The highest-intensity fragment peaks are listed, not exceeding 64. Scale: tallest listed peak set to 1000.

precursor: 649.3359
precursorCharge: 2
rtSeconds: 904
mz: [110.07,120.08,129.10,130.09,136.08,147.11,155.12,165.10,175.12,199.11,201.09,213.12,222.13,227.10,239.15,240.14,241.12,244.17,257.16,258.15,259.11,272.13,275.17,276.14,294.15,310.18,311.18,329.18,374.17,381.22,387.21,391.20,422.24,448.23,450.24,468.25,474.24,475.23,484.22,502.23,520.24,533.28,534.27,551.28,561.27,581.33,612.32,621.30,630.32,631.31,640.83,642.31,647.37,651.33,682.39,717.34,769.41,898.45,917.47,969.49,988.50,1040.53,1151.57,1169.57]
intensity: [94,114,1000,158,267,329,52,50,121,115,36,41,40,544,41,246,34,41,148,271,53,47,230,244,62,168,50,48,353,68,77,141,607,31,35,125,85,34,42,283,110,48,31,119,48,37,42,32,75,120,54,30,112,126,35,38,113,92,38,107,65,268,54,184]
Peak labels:
147.11	y1
310.18	y2
381.22	y3
468.25	y4
581.33	y5
682.39	y6
769.41	y7
898.45	y8
969.49	y9
1040.53	y10
1169.57	y11
258.15	b2
329.18	b3
717.34	b7
917.47	b9
988.50	b10
1151.57	b11
129.10	y1-H2O
130.09	y1-NH3
450.24	y4-H2O
240.14	b2-H2O
241.12	b2-NH3
311.18	b3-H2O
640.83	prec-NH3^2+
272.13	int EAA
136.08	immonium Y
Proposed sequence: KEAAESTLSAYK
Conf.: secure, 99%
Calculated mass: 1296.6561 Da; Precursor error: +0.8 ppm; Cleavages seen: 11 of 11; Observed mass: 1296.657 Da; Order not shown by the fragments: none

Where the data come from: Protease for the digest: trypsin. How were the ions fragmented? By HCD.